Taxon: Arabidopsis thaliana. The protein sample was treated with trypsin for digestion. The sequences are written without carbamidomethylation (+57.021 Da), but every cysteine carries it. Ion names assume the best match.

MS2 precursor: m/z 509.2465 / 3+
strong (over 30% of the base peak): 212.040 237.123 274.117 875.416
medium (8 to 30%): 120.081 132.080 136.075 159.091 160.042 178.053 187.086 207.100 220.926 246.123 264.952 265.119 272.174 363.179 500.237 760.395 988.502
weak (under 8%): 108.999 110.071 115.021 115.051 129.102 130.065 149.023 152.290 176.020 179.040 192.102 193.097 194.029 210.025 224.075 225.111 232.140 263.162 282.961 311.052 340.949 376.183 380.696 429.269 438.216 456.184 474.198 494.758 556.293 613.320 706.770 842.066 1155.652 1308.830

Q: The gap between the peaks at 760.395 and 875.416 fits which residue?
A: The distance between the peaks is 115.021, which fits the residue mass of aspartate (D), 115.027.

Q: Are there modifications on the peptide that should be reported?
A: No, nothing to report.

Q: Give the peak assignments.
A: 232.14 -> y2+ +GR; 363.18 -> y3+ +M; 500.24 -> y4+ +H; 613.32 -> y5+ +L; 760.40 -> y6+ +F; 380.70 -> y6++; 875.42 -> y7+ +D; 438.22 -> y7++; 988.50 -> y8+ +I; 494.76 -> y8++; 265.12 -> b2+ +TY; 237.12 -> a2+; 246.12 -> int. SW-CO; 274.12 -> int. SW; 376.18 -> int. IDF; 110.07 -> imm(H); 120.08 -> imm(F); 136.08 -> imm(Y); 159.09 -> imm(W)

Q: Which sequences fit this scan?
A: TYSWIDFLHMGR - almost certain